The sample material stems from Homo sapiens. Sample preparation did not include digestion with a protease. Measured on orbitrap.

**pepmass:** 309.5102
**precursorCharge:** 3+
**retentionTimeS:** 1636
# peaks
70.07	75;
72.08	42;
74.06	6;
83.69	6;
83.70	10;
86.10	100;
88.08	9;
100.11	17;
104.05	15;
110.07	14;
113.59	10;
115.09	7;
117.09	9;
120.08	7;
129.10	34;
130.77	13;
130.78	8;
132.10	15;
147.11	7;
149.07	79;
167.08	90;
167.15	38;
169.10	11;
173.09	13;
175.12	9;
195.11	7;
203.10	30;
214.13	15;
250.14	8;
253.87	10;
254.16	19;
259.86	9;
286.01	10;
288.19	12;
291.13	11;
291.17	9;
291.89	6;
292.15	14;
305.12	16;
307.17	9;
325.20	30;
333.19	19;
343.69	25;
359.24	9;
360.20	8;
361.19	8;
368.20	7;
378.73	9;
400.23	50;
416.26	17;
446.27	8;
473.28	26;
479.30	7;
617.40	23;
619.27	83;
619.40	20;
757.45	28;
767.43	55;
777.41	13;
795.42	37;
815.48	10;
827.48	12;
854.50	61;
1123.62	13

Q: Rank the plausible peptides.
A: RPAEGGARL
Estimated confidence: 99%

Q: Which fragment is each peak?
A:
132.10,y1 +L
359.24,y3 +AR
416.26,y4 +G
473.28,y5 +G
254.16,b2 +RP
325.20,b3 +A
795.42,b8
777.41,b8-H2O
767.43,a8
70.07,imm P
86.10,imm L/I

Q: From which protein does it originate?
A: E3 ubiquitin-protein ligase HECTD3 (HECTD3, Q5T447), residues 144 to 152.

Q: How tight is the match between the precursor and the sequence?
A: Calculation gives m/z 309.5104, hence an error of -0.6 ppm.